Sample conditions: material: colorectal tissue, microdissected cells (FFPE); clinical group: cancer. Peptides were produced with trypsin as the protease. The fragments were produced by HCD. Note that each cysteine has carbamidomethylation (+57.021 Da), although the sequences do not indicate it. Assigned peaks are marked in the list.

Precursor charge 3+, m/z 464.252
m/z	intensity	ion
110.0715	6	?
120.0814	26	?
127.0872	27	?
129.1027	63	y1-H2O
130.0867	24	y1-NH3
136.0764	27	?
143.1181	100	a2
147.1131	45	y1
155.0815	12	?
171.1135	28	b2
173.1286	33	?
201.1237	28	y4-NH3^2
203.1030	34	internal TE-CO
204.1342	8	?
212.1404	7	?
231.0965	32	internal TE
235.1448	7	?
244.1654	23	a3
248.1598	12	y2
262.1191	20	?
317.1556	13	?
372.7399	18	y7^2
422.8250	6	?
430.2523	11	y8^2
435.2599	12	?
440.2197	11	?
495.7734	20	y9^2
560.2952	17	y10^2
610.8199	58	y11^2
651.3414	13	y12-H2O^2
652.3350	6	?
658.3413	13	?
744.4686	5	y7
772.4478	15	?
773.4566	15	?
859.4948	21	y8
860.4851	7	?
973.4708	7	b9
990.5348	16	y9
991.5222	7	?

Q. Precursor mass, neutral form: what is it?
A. 1389.734 Da = 3 × (m/z − 1.00728).

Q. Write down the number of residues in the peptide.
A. Peptide length = 13 residues.

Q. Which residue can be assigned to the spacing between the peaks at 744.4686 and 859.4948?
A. A difference of 115.0262 is observed; it matches asparagine (N) with deamidation, residue mass 115.0269.

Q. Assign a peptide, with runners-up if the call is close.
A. AVTEMN[Deamidated]GRIVATK (0.99)

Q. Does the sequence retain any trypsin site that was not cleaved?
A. The chain stayed uncut after R8, which makes 1.

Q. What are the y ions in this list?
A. y1, y2, y7, y8, y9, y10 and y11.

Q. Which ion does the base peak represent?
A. The ion a2 gives the peak at m/z 143.1181; it corresponds to the first 2 residues (AV), charge 1+, minus CO.

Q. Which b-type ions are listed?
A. b2 and b9.